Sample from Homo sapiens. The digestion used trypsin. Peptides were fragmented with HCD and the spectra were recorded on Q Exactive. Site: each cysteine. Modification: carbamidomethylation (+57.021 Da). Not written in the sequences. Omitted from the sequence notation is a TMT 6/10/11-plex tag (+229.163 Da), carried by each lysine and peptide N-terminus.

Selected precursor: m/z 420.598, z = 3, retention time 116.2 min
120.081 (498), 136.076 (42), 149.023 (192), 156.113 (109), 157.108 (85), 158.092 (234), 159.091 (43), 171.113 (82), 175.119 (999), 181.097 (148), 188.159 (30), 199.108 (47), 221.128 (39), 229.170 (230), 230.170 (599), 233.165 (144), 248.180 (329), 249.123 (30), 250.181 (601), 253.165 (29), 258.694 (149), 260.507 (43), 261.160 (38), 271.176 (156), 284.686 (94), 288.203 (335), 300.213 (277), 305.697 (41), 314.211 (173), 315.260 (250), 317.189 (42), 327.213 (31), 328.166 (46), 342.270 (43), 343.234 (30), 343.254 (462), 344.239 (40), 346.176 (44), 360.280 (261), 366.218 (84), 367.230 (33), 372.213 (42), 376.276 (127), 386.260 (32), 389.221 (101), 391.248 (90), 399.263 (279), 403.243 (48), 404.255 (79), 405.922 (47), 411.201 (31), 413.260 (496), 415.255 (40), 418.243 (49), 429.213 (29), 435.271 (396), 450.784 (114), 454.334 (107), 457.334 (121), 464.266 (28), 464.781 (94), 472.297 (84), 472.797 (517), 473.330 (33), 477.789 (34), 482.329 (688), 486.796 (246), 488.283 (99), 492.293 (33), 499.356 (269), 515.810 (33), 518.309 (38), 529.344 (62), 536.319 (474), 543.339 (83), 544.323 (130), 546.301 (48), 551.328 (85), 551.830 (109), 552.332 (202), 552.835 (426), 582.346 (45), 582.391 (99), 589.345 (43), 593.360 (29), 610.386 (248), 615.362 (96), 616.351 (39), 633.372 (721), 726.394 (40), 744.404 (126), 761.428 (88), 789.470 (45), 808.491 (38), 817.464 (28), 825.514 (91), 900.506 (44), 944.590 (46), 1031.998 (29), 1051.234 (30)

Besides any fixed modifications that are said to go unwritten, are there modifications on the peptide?
No reportable modification.

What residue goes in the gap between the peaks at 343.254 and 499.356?
gap=156.102; residue=arginine (R); residue mass=156.101

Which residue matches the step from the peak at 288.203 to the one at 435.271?
The residue mass of phenylalanine (F) is 147.068, which matches the gap of 147.068.

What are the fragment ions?
y1 +R 175.119, y2 +L 288.203, y3 +F 435.271, y4 +T 536.319, y5 +P 633.372, y5^2 317.189, y6 +Q 761.428, b1 +L 343.254, b2 +R 499.356, b2^2 250.181, b3^2 +Q 314.211, b5 +PT 825.514, b5^2 413.260, b6^2 +F 486.796, b7^2 +L 543.339, y1-H2O 157.108, y1-NH3 158.092, y2-NH3 271.176, y3-NH3 418.243, y4-H2O 518.309, y5-H2O 615.362, y5-NH3 616.351, y6-NH3 744.404, y6-H2O^2 372.213, y7-NH3 900.506, b2-NH3 482.329, b3-NH3 610.386, b3-NH3^2 305.697, b5-NH3 808.491, b5-H2O^2 404.255, b6-H2O^2 477.789, a1 315.260, int. PT-CO 171.113, int. PT-H2O 181.097, int. PT 199.108, int. TF-CO 221.128, int. FL-CO 233.165, int. TF 249.123, int. FL 261.160, int. PTF-H2O 328.166, int. PTF 346.176, imm. F 120.081, tag ion 230.170

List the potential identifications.
* LRQPTFLR	0.99

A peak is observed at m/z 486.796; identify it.
You are looking at b6^2 at m/z 486.796, which corresponds to the first 6 residues (LRQPTF), charge 2+.

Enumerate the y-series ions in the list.
y1, y2, y3, y4, y5 and y6.

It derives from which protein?
Protein Wnt-7b (WNT7B, P56706), residues 246 to 253.